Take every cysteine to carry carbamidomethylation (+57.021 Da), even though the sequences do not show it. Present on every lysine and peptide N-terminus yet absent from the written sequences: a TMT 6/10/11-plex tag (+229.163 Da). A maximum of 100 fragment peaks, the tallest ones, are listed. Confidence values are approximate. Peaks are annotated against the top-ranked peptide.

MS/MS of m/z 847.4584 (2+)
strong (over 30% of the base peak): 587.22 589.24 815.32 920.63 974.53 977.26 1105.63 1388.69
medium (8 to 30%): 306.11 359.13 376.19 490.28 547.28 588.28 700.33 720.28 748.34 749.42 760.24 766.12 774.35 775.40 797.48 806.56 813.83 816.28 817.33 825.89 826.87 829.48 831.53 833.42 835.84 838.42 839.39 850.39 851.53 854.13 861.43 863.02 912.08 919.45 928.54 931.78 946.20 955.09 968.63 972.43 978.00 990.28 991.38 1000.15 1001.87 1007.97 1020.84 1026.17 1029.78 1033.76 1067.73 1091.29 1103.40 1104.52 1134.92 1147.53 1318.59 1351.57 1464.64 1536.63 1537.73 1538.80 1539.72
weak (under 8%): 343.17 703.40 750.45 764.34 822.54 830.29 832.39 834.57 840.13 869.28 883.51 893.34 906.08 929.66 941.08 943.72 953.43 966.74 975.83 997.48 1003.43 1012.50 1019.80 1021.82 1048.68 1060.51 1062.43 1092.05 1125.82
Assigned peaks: y2+ (306.11); y5+ (589.24); y6+ (720.28); y7+ (833.42); y9+ (1060.51); y10+ (1147.53); y12+ (1351.57); b1+ (343.17); b3+ (547.28); b5+ (748.34); b6+ (861.43); b7+ (974.53); b8+ (1105.63); b11+ (1388.69); y7-H2O+ (815.32); precursor-H2O++ (838.42); y7-H2O+ iso1 (816.28); y7+ iso1 (834.57)
Best hit: LGFSNIIMPGEMR
Confidence in the match: fairly high, 90%
Next best: none
Modified residues: only the fixed ones; Molecular formula: C72[13C]4H125N18[15N]O20S2; Calculated monoisotopic mass: 1692.8894 Da; Precursor mass error: +7.6 ppm; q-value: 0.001; Species: Homo sapiens

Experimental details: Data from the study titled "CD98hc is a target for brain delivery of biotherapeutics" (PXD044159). The analysed material came from Homo sapiens. The digestion used trypsin. Note that the data were acquired on Orbitrap Fusion with CID fragmentation. Expect fragment mass errors of up to 0.5 m/z.